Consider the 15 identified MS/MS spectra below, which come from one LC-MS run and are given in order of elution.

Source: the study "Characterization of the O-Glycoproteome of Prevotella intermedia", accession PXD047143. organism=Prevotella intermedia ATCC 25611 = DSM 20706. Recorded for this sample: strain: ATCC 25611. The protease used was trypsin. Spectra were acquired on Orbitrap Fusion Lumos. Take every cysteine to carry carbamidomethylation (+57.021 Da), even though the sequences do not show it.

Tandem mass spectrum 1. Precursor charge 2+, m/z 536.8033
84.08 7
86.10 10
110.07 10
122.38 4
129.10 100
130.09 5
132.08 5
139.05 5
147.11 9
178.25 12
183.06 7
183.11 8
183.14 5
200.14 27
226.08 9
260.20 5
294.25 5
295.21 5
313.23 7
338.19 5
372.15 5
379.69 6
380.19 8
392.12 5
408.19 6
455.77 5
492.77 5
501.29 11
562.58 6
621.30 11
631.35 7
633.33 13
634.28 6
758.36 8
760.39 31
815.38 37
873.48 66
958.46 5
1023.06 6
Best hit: AKIENEQLK (prob. 99%)
Mods: none
Molecular formula: C46H81N13O16
Matched intensity: 61%
Cleavages seen: 6 of 8
Assigned peaks:
| m/z | ion |
|---|---|
| 84.08 | imm(K-NH3) |
| 86.10 | imm(L/I) |
| 129.10 | y1-H2O |
| 130.09 | y1-NH3 |
| 147.11 | y1 |
| 183.11 | b2-NH3 |
| 200.14 | b2 |
| 260.20 | y2 |
| 295.21 | b3-H2O |
| 313.23 | b3 |
| 492.77 | y8-NH3(2+) |
| 501.29 | y8(2+) |
| 631.35 | y5 |
| 760.39 | y6 |
| 873.48 | y7 |

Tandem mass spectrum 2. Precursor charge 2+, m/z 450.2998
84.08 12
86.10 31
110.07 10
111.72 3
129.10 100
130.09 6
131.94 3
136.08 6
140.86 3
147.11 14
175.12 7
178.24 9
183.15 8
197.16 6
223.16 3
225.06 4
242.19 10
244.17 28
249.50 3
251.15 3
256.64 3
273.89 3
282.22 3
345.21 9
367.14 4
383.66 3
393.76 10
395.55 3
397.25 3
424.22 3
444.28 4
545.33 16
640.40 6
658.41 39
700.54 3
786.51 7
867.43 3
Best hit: LKLTVTPK (prob. 99%)
Mods: none
Molecular formula: C42H78N10O11
Matched intensity: 75%
Cleavages seen: 7 of 7
Assigned peaks:
| m/z | ion |
|---|---|
| 84.08 | imm(K-NH3) |
| 86.10 | imm(L/I) |
| 129.10 | y1-H2O |
| 130.09 | y1-NH3 |
| 147.11 | y1 |
| 242.19 | b2 |
| 244.17 | y2 |
| 345.21 | y3 |
| 393.76 | y7(2+) |
| 444.28 | y4 |
| 545.33 | y5 |
| 640.40 | y6-H2O |
| 658.41 | y6 |
| 786.51 | y7 |

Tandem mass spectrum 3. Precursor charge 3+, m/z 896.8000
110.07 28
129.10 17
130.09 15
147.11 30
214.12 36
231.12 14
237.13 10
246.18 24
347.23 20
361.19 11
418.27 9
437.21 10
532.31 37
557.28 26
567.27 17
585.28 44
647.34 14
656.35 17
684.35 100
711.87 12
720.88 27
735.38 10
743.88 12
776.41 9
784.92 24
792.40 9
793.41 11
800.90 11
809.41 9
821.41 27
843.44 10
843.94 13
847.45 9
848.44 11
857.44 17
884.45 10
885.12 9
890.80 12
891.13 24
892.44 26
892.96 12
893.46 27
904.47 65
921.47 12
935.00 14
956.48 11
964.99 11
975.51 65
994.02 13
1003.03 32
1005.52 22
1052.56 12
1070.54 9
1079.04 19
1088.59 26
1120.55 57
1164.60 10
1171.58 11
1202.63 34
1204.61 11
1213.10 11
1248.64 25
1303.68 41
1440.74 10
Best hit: VNFSHVHAIDKHTNLAGSIDNATVK (prob. 99%)
Mods: none
Molecular formula: C117H186N36O37
Matched intensity: 91%
Cleavages seen: 22 of 24
Assigned peaks:
| m/z | ion |
|---|---|
| 110.07 | imm(H) |
| 129.10 | y1-H2O |
| 130.09 | y1-NH3 |
| 147.11 | y1 |
| 214.12 | b2 |
| 237.13 | int HV |
| 246.18 | y2 |
| 347.23 | y3 |
| 361.19 | b3 |
| 418.27 | y4 |
| 437.21 | int HAID |
| 532.31 | y5 |
| 557.28 | a5 |
| 567.27 | b5-H2O |
| 585.28 | b5 |
| 647.34 | y6 |
| 656.35 | a6 |
| 684.35 | b6 |
| 711.87 | y14-H2O(2+) |
| 720.88 | y14(2+) |
| 743.88 | b13(2+) |
| 776.41 | y15-NH3(2+) |
| 784.92 | y15(2+) |
| 792.40 | b14-NH3(2+) |
| 793.41 | a7 |
| 800.90 | b14(2+) |
| 821.41 | b7 |
| 847.45 | y8 |
| 848.44 | b15-H2O(2+) |
| 857.44 | b15(2+) |
| 884.45 | b16-NH3(2+) |
| 890.80 | prec-H2O(3+) |
| 891.13 | prec-NH3(3+) |
| 892.44 | b8 |
| 892.96 | b16(2+) |
| 904.47 | y9 |
| 921.47 | b17(2+) |
| 956.48 | b18-NH3(2+) |
| 964.99 | b18(2+) |
| 975.51 | y10 |
| 994.02 | y19-H2O(2+) |
| 1003.03 | y19(2+) |
| 1005.52 | b9 |
| 1052.56 | y20(2+) |
| 1079.04 | b20(2+) |
| 1088.59 | y11 |
| 1120.55 | b10 |
| 1164.60 | y22(2+) |
| 1171.58 | b22(2+) |
| 1202.63 | y12 |
| 1213.10 | b23-H2O(2+) |
| 1248.64 | b11 |
| 1303.68 | y13 |
| 1440.74 | y14 |

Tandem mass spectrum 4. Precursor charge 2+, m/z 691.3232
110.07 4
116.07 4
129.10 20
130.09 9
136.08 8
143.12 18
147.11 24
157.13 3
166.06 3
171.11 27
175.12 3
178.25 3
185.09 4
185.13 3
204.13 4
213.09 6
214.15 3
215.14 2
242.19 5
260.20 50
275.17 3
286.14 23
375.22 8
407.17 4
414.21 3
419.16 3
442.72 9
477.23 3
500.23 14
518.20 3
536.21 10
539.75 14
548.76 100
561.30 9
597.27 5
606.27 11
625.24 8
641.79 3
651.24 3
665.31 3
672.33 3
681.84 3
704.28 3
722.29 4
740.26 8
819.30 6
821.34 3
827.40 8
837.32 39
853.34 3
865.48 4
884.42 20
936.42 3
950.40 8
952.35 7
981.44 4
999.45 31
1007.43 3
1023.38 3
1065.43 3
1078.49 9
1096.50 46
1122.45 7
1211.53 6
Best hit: VADPDGHEWDLK (prob. 99%)
Mods: none
Molecular formula: C61H88N16O21
Matched intensity: 77%
Cleavages seen: 10 of 11
Assigned peaks:
| m/z | ion |
|---|---|
| 110.07 | imm(H) |
| 129.10 | y1-H2O |
| 130.09 | y1-NH3 |
| 143.12 | a2 |
| 147.11 | y1 |
| 171.11 | b2 |
| 185.09 | int DP-CO |
| 213.09 | int DP |
| 242.19 | y2-H2O |
| 260.20 | y2 |
| 286.14 | b3 |
| 375.22 | y3 |
| 407.17 | int PDGH |
| 414.21 | y6(2+) |
| 442.72 | y7(2+) |
| 500.23 | y8(2+) |
| 536.21 | int PDGHE |
| 539.75 | y9-H2O(2+) |
| 548.76 | y9(2+) |
| 561.30 | y4 |
| 597.27 | y10-H2O(2+) |
| 606.27 | y10(2+) |
| 641.79 | y11(2+) |
| 672.33 | y5-H2O |
| 722.29 | int PDGHEW |
| 821.34 | b8 |
| 827.40 | y6 |
| 884.42 | y7 |
| 981.44 | y8-H2O |
| 999.45 | y8 |
| 1007.43 | b9 |
| 1078.49 | y9-H2O |
| 1096.50 | y9 |
| 1122.45 | b10 |
| 1211.53 | y10 |

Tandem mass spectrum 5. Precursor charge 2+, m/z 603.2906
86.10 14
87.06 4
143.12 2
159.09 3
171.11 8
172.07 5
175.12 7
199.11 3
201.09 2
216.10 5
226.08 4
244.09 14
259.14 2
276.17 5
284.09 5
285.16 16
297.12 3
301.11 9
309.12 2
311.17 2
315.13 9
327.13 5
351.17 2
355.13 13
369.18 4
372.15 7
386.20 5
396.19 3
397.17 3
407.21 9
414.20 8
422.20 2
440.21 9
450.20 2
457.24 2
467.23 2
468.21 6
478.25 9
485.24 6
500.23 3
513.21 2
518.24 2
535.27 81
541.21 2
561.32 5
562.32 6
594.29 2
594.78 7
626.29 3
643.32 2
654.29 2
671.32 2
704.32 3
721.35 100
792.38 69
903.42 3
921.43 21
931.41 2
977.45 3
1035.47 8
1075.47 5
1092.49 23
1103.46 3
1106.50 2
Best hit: LGNEAWGAMTR (prob. 99%)
Mods: none
Molecular formula: C51H80N16O16S
Matched intensity: 86%
Cleavages seen: 10 of 10
Assigned peaks:
| m/z | ion |
|---|---|
| 86.10 | imm(L/I) |
| 87.06 | imm(N) |
| 143.12 | a2 |
| 159.09 | imm(W) |
| 171.11 | b2 |
| 172.07 | int GN |
| 175.12 | y1 |
| 201.09 | int EA |
| 216.10 | int NE-CO |
| 226.08 | int NE-H2O |
| 244.09 | int NE |
| 259.14 | y2-NH3 |
| 276.17 | y2 |
| 285.16 | b3 |
| 297.12 | int NEA-H2O |
| 301.11 | int GNE |
| 315.13 | int NEA |
| 372.15 | int GNEA |
| 386.20 | a4 |
| 396.19 | b4-H2O |
| 397.17 | b4-NH3 |
| 407.21 | y3 |
| 414.20 | b4 |
| 457.24 | a5 |
| 467.23 | b5-H2O |
| 468.21 | b5-NH3 |
| 478.25 | y4 |
| 485.24 | b5 |
| 518.24 | y9(2+) |
| 535.27 | y5 |
| 594.29 | prec-H2O(2+) |
| 594.78 | prec-NH3(2+) |
| 643.32 | a6 |
| 654.29 | b6-NH3 |
| 671.32 | b6 |
| 704.32 | y6-NH3 |
| 721.35 | y6 |
| 792.38 | y7 |
| 903.42 | y8-H2O |
| 921.43 | y8 |
| 1035.47 | y9 |
| 1075.47 | y10-NH3 |
| 1092.49 | y10 |

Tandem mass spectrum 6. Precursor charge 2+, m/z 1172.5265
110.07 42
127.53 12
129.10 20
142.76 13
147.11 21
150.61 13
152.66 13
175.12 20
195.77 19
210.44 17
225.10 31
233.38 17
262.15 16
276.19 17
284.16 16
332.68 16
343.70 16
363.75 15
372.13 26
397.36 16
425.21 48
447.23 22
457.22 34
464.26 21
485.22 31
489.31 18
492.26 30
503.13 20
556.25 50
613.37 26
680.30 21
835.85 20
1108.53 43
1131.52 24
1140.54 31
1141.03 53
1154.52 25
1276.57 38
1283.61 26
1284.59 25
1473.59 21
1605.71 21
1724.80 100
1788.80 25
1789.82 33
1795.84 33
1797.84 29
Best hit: HSM[+15.9949]IAPACIGTIQGFGM[+15.9949]DSYR (prob. 90%)
Mods: oxidation on M3 and oxidation on M17
Molecular formula: C99H154N28O32S3
Matched intensity: 44%
Cleavages seen: 6 of 20
Taxon: Prevotella intermedia
Assigned peaks:
| m/z | ion |
|---|---|
| 110.07 | imm(H) |
| 175.12 | y1 |
| 225.10 | b2 |
| 372.13 | b3 |
| 425.21 | y3 |
| 457.22 | a4 |
| 485.22 | b4 |
| 492.26 | b5-CH4SO |
| 556.25 | b5 |
| 680.30 | y6-CH4SO |
| 1283.61 | y12-CH4SO |
| 1724.80 | y16-CH4SO |
| 1788.80 | y16 |
| 1789.82 | y16 13C |
| 1795.84 | y17-CH4SO |

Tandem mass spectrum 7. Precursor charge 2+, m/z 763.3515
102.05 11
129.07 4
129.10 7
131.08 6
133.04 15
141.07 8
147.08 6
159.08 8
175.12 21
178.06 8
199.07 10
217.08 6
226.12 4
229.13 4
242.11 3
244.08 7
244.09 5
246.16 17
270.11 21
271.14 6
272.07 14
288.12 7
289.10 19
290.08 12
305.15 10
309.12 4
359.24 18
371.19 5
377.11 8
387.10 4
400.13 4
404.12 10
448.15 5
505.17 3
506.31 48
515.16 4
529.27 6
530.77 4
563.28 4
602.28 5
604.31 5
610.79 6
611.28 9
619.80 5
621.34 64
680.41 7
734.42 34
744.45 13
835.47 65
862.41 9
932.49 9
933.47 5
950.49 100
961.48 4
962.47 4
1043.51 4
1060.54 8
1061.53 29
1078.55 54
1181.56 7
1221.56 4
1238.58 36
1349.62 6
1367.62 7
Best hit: ASECQDTIDFLAR (prob. 99%)
Mods: only the fixed ones
Molecular formula: C63H100N18O24S
Matched intensity: 84%
Cleavages seen: 11 of 12
Assigned peaks:
| m/z | ion |
|---|---|
| 102.05 | imm(E) |
| 131.08 | a2 |
| 133.04 | imm(C(cam)) |
| 141.07 | b2-H2O |
| 159.08 | b2 |
| 175.12 | y1 |
| 199.07 | int SE-H2O |
| 217.08 | int SE |
| 229.13 | y2-NH3 |
| 244.09 | int QD |
| 246.16 | y2 |
| 270.11 | b3-H2O |
| 272.07 | int EC-H2O |
| 288.12 | b3 |
| 289.10 | int CQ |
| 290.08 | int EC |
| 359.24 | y3 |
| 377.11 | int SEC |
| 404.12 | int CQD |
| 448.15 | b4 |
| 505.17 | int SECQ |
| 506.31 | y4 |
| 530.77 | y9-H2O(2+) |
| 604.31 | y5-NH3 |
| 610.79 | y10-H2O(2+) |
| 611.28 | y10-NH3(2+) |
| 619.80 | y10(2+) |
| 621.34 | y5 |
| 734.42 | y6 |
| 835.47 | y7 |
| 932.49 | y8-H2O |
| 933.47 | y8-NH3 |
| 950.49 | y8 |
| 1060.54 | y9-H2O |
| 1061.53 | y9-NH3 |
| 1078.55 | y9 |
| 1221.56 | y10-NH3 |
| 1238.58 | y10 |
| 1349.62 | y11-H2O |
| 1367.62 | y11 |

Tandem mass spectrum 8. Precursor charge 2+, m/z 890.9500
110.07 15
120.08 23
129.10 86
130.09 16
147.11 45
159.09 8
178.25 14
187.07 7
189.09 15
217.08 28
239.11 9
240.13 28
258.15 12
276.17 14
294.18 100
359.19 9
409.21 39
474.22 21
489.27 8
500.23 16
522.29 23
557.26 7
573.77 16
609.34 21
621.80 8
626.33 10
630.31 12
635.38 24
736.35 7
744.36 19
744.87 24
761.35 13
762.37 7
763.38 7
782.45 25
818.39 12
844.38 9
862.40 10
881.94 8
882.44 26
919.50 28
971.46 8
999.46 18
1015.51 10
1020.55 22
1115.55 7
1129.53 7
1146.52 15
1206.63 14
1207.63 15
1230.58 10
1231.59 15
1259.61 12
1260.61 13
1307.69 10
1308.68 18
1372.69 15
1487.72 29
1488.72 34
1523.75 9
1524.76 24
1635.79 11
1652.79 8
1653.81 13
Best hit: KETDTWTHFLLDFK (prob. 99%)
Mods: none
Molecular formula: C84H121N19O24
Matched intensity: 84%
Cleavages seen: 13 of 13
Assigned peaks:
| m/z | ion |
|---|---|
| 110.07 | imm(H) |
| 120.08 | imm(F) |
| 129.10 | y1-H2O |
| 130.09 | y1-NH3 |
| 147.11 | y1 |
| 159.09 | imm(W) |
| 189.09 | int TD-CO |
| 217.08 | int TD |
| 239.11 | int TH |
| 240.13 | b2-H2O |
| 258.15 | b2 |
| 276.17 | y2-H2O |
| 294.18 | y2 |
| 359.19 | b3 |
| 409.21 | y3 |
| 474.22 | b4 |
| 489.27 | int FLLD |
| 500.23 | b8(2+) |
| 522.29 | y4 |
| 557.26 | b5-H2O |
| 573.77 | b9(2+) |
| 630.31 | b10(2+) |
| 635.38 | y5 |
| 744.36 | b12(2+) |
| 744.87 | b12(2+) 13C |
| 761.35 | b6 |
| 782.45 | y6 |
| 818.39 | y13-NH3(2+) |
| 844.38 | b7-H2O |
| 862.40 | b7 |
| 881.94 | prec-H2O(2+) |
| 882.44 | prec-NH3(2+) |
| 919.50 | y7 |
| 971.46 | a8 |
| 999.46 | b8 |
| 1020.55 | y8 |
| 1146.52 | b9 |
| 1206.63 | y9 |
| 1207.63 | y9 13C |
| 1259.61 | b10 |
| 1260.61 | b10 13C |
| 1307.69 | y10 |
| 1372.69 | b11 |
| 1487.72 | b12 |
| 1488.72 | b12 13C |
| 1523.75 | y12 |
| 1635.79 | y13-NH3 |
| 1652.79 | y13 |

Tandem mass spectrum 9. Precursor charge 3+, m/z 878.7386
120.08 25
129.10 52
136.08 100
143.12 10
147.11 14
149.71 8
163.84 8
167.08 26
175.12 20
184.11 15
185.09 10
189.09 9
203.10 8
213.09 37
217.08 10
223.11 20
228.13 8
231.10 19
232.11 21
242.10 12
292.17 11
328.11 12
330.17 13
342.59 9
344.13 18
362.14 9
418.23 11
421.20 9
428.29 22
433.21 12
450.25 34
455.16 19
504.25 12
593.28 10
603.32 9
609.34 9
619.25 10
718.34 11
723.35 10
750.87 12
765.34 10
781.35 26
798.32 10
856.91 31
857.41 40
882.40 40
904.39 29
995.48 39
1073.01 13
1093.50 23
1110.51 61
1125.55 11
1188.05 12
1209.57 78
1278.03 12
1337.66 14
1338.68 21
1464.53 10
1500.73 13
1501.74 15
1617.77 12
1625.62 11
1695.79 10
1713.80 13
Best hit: QMTEFGIDPDYKVDLTSEDFQR (prob. 99%)
Mods: none
Molecular formula: C115H172N28O41S
Matched intensity: 70%
Cleavages seen: 12 of 21
Assigned peaks:
| m/z | ion |
|---|---|
| 120.08 | imm(F) |
| 136.08 | imm(Y) |
| 175.12 | y1 |
| 185.09 | int DP-CO |
| 189.09 | int TS |
| 203.10 | int TE-CO |
| 213.09 | int DP |
| 217.08 | int SE |
| 231.10 | int TE |
| 232.11 | a2 |
| 242.10 | b2-H2O |
| 292.17 | int YK |
| 328.11 | int DPD |
| 330.17 | int DLT |
| 344.13 | b3-NH3 |
| 362.14 | int MTE |
| 433.21 | int FGID |
| 450.25 | y3 |
| 504.25 | int PDYK |
| 603.32 | int PDYKV |
| 619.25 | b5-H2O |
| 718.34 | int PDYKVD |
| 750.87 | y12(2+) |
| 781.35 | y6 |
| 856.91 | y14(2+) |
| 857.41 | y14(2+) 13C |
| 882.40 | y7 |
| 904.39 | b8-H2O |
| 995.48 | y8 |
| 1073.01 | y18(2+) |
| 1110.51 | y9 |
| 1188.05 | y20(2+) |
| 1209.57 | y10 |
| 1337.66 | y11 |
| 1338.68 | y11 13C |
| 1500.73 | y12 |
| 1501.74 | y12 13C |
| 1695.79 | y14-NH3 |

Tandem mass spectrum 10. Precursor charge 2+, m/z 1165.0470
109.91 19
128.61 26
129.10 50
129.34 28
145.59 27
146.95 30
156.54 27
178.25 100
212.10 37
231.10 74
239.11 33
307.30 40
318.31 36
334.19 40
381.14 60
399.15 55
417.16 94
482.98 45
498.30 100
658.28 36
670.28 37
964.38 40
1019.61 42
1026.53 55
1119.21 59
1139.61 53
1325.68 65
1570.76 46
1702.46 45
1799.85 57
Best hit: EGTEITEDEGELNDWLHTIK (prob. 90%)
Mods: none
Molecular formula: C100H153N25O39
Matched intensity: 36%
Cleavages seen: 6 of 19
Assigned peaks:
| m/z | ion |
|---|---|
| 129.10 | y1-H2O |
| 399.15 | b4-H2O |
| 417.16 | b4 |
| 498.30 | y4 |
| 1026.53 | y8 |
| 1139.61 | y9 |
| 1325.68 | y11 |
| 1799.85 | y15 |

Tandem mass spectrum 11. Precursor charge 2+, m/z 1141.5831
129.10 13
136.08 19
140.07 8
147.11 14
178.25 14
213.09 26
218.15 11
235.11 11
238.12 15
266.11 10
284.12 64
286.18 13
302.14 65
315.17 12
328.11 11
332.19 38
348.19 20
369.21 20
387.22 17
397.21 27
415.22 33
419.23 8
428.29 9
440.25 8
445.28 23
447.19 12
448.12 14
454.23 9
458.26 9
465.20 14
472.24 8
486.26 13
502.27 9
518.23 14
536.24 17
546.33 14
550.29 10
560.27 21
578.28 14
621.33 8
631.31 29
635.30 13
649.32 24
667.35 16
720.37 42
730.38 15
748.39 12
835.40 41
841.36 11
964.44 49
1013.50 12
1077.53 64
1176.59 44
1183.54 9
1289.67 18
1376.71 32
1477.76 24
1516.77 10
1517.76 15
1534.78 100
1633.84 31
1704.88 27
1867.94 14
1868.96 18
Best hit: ETAIYAVGTTLVIEDCTINAK (prob. 90%)
Mods: only the fixed ones
Molecular formula: C99H164N24O35S
Matched intensity: 61%
Cleavages seen: 12 of 20
Assigned peaks:
| m/z | ion |
|---|---|
| 129.10 | y1-H2O |
| 136.08 | imm(Y) |
| 147.11 | y1 |
| 213.09 | b2-H2O |
| 218.15 | y2 |
| 235.11 | int YA |
| 284.12 | b3-H2O |
| 286.18 | int TAI |
| 302.14 | b3 |
| 315.17 | y3-NH3 |
| 332.19 | y3 |
| 348.19 | int AIY |
| 387.22 | a4 |
| 397.21 | b4-H2O |
| 415.22 | b4 |
| 419.23 | int AIYA |
| 445.28 | y4 |
| 546.33 | y5 |
| 550.29 | a5 |
| 560.27 | b5-H2O |
| 578.28 | b5 |
| 621.33 | a6 |
| 631.31 | b6-H2O |
| 649.32 | b6 |
| 730.38 | b7-H2O |
| 748.39 | b7 |
| 1376.71 | y12 |
| 1477.76 | y13 |
| 1516.77 | y14-H2O |
| 1517.76 | y14-NH3 |
| 1534.78 | y14 |
| 1633.84 | y15 |
| 1704.88 | y16 |
| 1867.94 | y17 |
| 1868.96 | y17 13C |

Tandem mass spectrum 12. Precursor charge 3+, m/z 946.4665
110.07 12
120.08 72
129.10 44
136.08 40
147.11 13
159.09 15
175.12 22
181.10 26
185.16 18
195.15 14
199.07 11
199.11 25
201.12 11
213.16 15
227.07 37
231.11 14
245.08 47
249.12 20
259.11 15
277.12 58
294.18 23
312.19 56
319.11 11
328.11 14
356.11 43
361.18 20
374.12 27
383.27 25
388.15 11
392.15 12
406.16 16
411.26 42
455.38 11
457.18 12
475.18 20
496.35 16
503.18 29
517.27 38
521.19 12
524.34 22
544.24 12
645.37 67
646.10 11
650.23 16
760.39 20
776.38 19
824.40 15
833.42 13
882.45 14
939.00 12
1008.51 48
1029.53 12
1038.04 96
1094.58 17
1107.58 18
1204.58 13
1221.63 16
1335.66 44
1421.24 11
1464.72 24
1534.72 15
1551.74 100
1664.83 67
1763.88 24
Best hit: EDEFELPTLVLSENNVTFDKGVGER (prob. 99%)
Mods: none
Molecular formula: C124H193N31O45
Matched intensity: 82%
Cleavages seen: 19 of 24
Assigned peaks:
| m/z | ion |
|---|---|
| 120.08 | imm(F) |
| 175.12 | y1 |
| 181.10 | y3(2+) |
| 185.16 | int LV-CO |
| 199.11 | int PT |
| 201.12 | int LS |
| 213.16 | int LV |
| 227.07 | b2-H2O |
| 231.11 | int TF-H2O |
| 245.08 | b2 |
| 249.12 | int TF |
| 259.11 | int EF-H2O |
| 277.12 | int EF |
| 294.18 | int LPT-H2O |
| 312.19 | int LPT |
| 356.11 | b3-H2O |
| 361.18 | y3 |
| 374.12 | b3 |
| 388.15 | int EFE-H2O |
| 392.15 | int DEF |
| 406.16 | int EFE |
| 411.26 | int PTLV |
| 503.18 | b4-H2O |
| 517.27 | y5 |
| 521.19 | b4 |
| 524.34 | int PTLVL |
| 645.37 | y6 |
| 650.23 | b5 |
| 760.39 | y7 |
| 776.38 | y14(2+) |
| 824.40 | y15-NH3(2+) |
| 882.45 | y16(2+) |
| 939.00 | y17(2+) |
| 1008.51 | y9 |
| 1029.53 | y19-NH3(2+) |
| 1038.04 | y19(2+) |
| 1094.58 | y20(2+) |
| 1107.58 | y10 |
| 1204.58 | y11-NH3 |
| 1221.63 | y11 |
| 1335.66 | y12 |
| 1464.72 | y13 |
| 1534.72 | y14-NH3 |
| 1551.74 | y14 |
| 1664.83 | y15 |
| 1763.88 | y16 |

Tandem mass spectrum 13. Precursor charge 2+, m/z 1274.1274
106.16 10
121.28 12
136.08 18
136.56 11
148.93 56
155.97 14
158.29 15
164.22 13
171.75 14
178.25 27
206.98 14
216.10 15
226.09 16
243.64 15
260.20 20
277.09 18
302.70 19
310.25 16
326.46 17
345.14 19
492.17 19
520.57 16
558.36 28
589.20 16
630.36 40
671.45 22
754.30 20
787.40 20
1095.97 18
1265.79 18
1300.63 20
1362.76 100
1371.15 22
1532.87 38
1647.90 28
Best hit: TNEM[+15.9949]NFFDGIGAEYGLTLAQVIK (prob. 90%)
Mods: oxidation on M4
Molecular formula: C114H175N27O37S
Matched intensity: 44%
Cleavages seen: 9 of 22
Assigned peaks:
| m/z | ion |
|---|---|
| 136.08 | imm(Y) |
| 216.10 | b2 |
| 260.20 | y2 |
| 277.09 | int EM[+15.9949] |
| 345.14 | b3 |
| 492.17 | b4 |
| 558.36 | y5 |
| 589.20 | b5-NH3 |
| 671.45 | y6 |
| 1362.76 | y13 |
| 1532.87 | y15 |
| 1647.90 | y16 |

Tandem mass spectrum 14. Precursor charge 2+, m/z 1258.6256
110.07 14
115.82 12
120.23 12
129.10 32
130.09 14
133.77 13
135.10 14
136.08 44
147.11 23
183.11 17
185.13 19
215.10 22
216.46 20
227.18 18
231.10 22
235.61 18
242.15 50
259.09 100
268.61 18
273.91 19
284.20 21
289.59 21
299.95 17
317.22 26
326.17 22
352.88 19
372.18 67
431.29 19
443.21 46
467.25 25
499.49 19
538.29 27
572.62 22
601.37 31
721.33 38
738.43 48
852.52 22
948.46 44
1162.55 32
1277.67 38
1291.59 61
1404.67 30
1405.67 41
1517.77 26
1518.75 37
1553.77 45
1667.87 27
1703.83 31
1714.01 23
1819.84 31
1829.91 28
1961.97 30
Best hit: EEIIAMYLNYFDYLHNAVGIK (prob. 90%)
Mods: none
Molecular formula: C118H174N26O33S
Matched intensity: 36%
Cleavages seen: 8 of 20
Assigned peaks:
| m/z | ion |
|---|---|
| 110.07 | imm(H) |
| 129.10 | y1-H2O |
| 130.09 | y1-NH3 |
| 136.08 | imm(Y) |
| 147.11 | y1 |
| 231.10 | a2 |
| 259.09 | b2 |
| 317.22 | y3 |
| 372.18 | b3 |
| 467.25 | b4-H2O |
| 538.29 | b5-H2O |
| 601.37 | y6 |
| 738.43 | y7 |
| 1553.77 | y13 |
| 1829.91 | y15 |
Further peaks fit a co-eluting peptide: LQVDELDADLIEDVNIEMSQAR [z=2] - b2 242.15, y6 721.33, y8 948.46, y10 1162.55, y11 1291.59, y12 1404.67, y13 1517.77, y15 1703.83

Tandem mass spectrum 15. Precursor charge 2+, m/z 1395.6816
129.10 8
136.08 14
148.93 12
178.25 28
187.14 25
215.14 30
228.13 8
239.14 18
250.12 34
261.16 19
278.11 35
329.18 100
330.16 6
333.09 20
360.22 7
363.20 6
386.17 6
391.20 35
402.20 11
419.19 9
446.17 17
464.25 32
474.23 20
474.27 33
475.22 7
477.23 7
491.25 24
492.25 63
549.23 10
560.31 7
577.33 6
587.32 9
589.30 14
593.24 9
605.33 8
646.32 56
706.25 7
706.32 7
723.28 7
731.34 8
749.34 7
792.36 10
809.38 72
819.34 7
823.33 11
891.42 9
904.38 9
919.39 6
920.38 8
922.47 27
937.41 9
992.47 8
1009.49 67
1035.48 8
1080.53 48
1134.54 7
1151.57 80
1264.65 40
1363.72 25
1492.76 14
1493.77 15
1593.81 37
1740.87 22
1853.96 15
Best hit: TINYICGDLFTEVIAASLYGDNVNK (prob. 99%)
Mods: only the fixed ones
Molecular formula: C124H192N30O41S
Matched intensity: 86%
Cleavages seen: 20 of 24
Assigned peaks:
| m/z | ion |
|---|---|
| 129.10 | y1-H2O |
| 136.08 | imm(Y) |
| 187.14 | a2 |
| 215.14 | b2 |
| 228.13 | int IN |
| 250.12 | int NY-CO |
| 261.16 | y2 |
| 278.11 | int NY |
| 329.18 | b3 |
| 330.16 | int TEV |
| 333.09 | int CGD |
| 360.22 | y3 |
| 386.17 | int GDNV |
| 391.20 | int INY |
| 446.17 | int ICGD |
| 464.25 | a4 |
| 474.23 | b4-H2O |
| 474.27 | y4 |
| 475.22 | b4-NH3 |
| 477.23 | int DLFT |
| 491.25 | int LFTE |
| 492.25 | b4 |
| 577.33 | a5 |
| 587.32 | b5-H2O |
| 589.30 | y5 |
| 605.33 | b5 |
| 646.32 | y6 |
| 792.36 | y7-NH3 |
| 809.38 | y7 |
| 919.39 | b8-H2O |
| 920.38 | b8-NH3 |
| 922.47 | y8 |
| 937.41 | b8 |
| 992.47 | y9-NH3 |
| 1009.49 | y9 |
| 1080.53 | y10 |
| 1134.54 | y11-NH3 |
| 1151.57 | y11 |
| 1264.65 | y12 |
| 1363.72 | y13 |
| 1492.76 | y14 |
| 1493.77 | y14 13C |
| 1593.81 | y15 |
| 1740.87 | y16 |
| 1853.96 | y17 |